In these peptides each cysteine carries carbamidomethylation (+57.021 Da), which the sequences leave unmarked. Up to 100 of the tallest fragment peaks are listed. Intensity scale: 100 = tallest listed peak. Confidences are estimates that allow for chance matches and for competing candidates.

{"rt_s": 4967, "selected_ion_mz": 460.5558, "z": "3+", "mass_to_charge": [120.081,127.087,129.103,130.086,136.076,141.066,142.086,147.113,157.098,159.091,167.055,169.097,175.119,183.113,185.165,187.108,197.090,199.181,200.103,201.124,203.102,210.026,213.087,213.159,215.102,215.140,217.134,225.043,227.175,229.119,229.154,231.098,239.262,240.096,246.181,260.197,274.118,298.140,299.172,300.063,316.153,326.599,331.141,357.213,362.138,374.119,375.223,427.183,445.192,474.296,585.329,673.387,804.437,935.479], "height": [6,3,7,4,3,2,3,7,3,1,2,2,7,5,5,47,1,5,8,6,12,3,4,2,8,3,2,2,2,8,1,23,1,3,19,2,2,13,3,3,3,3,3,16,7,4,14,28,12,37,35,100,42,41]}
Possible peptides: {"DVTEMMAQVEVK": 0.99}
Mods: none
Precursor error: -1.2 ppm
Explained intensity: 88%
Bonds covered: 9 of 11
Protein: Laminin subunit beta-1 (LAMB1, P07942)
Measured neutral mass: 1378.646 Da
Order taken from the database: D1-V2, A7-Q8
Peak labels: 129.10 [y1-H2O] | 130.09 [y1-NH3] | 147.11 [y1] | 183.11 [internal VT-H2O] | 187.11 [a2] | 197.09 [b2-H2O] | 200.10 [internal AQ] | 201.12 [internal VT] | 203.10 [internal TE-CO] | 213.09 [internal TE-H2O] | 215.10 [b2] | 229.12 [internal VE] | 229.15 [y2-NH3] | 231.10 [internal TE] | 246.18 [y2] | 298.14 [b3-H2O] | 299.17 [internal AQV] | 316.15 [b3] | 331.14 [internal MAQ] | 357.21 [y3-H2O] | 362.14 [internal TEM] | 375.22 [y3] | 427.18 [b4-H2O] | 445.19 [b4] | 474.30 [y4] | 585.33 [y5-NH3] | 673.39 [y6] | 804.44 [y7] | 935.48 [y8]

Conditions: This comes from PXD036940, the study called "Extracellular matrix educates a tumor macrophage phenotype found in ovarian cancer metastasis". The sample material stems from Homo sapiens. Experimental condition: clinical group: ovarian cancer metastasis; extract: ECM enrichment, urea solubilization, trypsin digest. The peptides result from digestion with trypsin. Mass spectrometer used: Q Exactive.